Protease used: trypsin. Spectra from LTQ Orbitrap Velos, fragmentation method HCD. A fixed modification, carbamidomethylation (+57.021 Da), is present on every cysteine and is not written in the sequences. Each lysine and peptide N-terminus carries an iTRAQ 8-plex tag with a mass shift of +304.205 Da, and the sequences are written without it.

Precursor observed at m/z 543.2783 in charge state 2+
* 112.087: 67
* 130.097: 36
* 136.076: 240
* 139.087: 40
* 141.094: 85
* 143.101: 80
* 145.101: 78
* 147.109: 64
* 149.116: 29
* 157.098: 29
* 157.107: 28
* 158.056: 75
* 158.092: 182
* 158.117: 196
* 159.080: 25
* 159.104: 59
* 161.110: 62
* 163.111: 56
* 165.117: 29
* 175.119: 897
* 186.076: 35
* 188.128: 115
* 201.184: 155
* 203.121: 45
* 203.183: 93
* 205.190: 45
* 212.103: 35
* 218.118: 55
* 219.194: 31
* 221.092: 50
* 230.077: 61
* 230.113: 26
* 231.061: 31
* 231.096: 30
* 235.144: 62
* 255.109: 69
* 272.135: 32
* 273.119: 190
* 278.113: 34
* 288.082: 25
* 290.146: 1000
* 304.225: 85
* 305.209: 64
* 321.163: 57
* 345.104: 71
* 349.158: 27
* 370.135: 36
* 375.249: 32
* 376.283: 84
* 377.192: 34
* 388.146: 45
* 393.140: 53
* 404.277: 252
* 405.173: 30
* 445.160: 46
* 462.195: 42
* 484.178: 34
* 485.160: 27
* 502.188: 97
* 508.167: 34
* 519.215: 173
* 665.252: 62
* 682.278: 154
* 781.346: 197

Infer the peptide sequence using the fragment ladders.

Neutral mass 1084.542 Da (precursor m/z 543.2783, 2+).

y-ion series, C-terminus onward, starting at 19.018 (water plus a proton):
y1 175.119: +156.101 = R
y2 290.146: +115.027 = D
y3 405.173: +115.027 = D
y4 462.195: +57.022 = G
y5 519.215: +57.020 = G
y6 682.278: +163.063 = Y
From the final y ion to the full peptide (MH+): 403.27 = V with the terminal +304.21

The matched peptide is VYGGDDR, calculated mass 1084.546 Da.

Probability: 99%
Peak assignments:
mz,ion
175.119,y(1)
290.146,y(2)
405.173,y(3)
462.195,y(4)
519.215,y(5)
682.278,y(6)
404.277,b(1)
157.107,y(1)-H2O
158.092,y(1)-NH3
272.135,y(2)-H2O
273.119,y(2)-NH3
388.146,y(3)-NH3
502.188,y(5)-NH3
665.252,y(6)-NH3
376.283,a(1)
221.092,YG internal
230.077,GGD internal
231.061,DD internal
278.113,YGG internal
288.082,GDD internal
345.104,GGDD internal
393.140,YGGD internal
112.087,imm. R-NH3
136.076,imm. Y
305.209,whole tag